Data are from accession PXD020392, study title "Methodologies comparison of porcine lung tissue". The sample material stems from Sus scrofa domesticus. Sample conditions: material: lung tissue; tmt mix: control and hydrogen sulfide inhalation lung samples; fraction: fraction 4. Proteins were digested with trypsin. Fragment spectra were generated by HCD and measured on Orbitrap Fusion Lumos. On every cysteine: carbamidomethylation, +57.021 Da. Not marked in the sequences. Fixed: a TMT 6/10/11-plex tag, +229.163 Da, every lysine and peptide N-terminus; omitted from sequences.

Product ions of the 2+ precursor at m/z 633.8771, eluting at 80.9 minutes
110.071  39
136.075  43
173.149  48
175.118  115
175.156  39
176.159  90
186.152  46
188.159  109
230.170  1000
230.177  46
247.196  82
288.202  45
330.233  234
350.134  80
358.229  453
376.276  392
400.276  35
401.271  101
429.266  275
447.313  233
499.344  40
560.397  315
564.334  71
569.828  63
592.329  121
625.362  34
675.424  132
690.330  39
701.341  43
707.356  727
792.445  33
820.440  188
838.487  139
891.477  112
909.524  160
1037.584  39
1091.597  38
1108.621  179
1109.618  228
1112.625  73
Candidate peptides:
* QAYDLAK (99%)
Mods: only the fixed ones
Monoisotopic mass: 1265.7385 Da
Mass error: +0.9 ppm
Matched intensity: 78%
Bonds covered: 6 of 6
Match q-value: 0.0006
Observed mass: 1265.740 Da
Stretches of unproven order: none
Fragment ions:
230.17: cleaved tag
707.36: b4
358.23: b1
376.28: y1
560.40: y3
429.27: b2
330.23: a1
447.31: y2
820.44: b5
909.52: y6
838.49: y5
675.42: y4
592.33: b3
891.48: b6
401.27: a2
350.13: internal AYD
564.33: a3
136.08: imm. Y
690.33: b4-17
625.36: parent-17(2+)
792.45: a5